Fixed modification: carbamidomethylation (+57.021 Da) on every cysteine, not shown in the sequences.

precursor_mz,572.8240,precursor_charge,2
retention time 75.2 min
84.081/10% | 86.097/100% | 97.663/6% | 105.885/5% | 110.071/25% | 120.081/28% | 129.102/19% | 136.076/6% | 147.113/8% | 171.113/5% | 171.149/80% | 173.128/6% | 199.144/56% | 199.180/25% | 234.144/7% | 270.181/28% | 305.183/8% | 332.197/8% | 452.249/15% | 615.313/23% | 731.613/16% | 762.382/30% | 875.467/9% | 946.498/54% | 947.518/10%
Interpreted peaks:
* 147.113 = y1 +K
* 234.144 = y2 +S
* 305.183 = y3 +A
* 452.249 = y4 +F
* 615.313 = y5 +Y
* 762.382 = y6 +F
* 875.467 = y7 +L
* 946.498 = y8 +A
* 199.144 = b2 +VV
* 270.181 = b3 +A
* 129.102 = y1-H2O
* 171.149 = a2
* 171.113 = int(VA)
* 332.197 = int(ALF)
* 84.081 = imm K-NH3
* 86.097 = imm L/I
* 120.081 = imm F
* 136.076 = imm Y
Interpretation: VVALFYFASK, 99%
Modified residues: none | Molecular formula: C58H85N11O13 | Calculated mass: 1143.6328 Da | Precursor error: +0.5 ppm | Protein: Apoptosis regulator BAX (Bax, Q07813) | Protein positions: 110-119 | Taxon: Mus musculus | Observed mass: 1143.633 Da | Order not fixed by the main ion series: none

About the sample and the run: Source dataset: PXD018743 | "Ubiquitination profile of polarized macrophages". Source organism: Mus musculus. Experimental condition: material: macrophages; treatment: vehicle (PBS); extract: K-ε-GG ubiquitin remnant peptide enrichment. The peptides come from proteins digested with trypsin. Instrument: Q Exactive (fragmentation by HCD).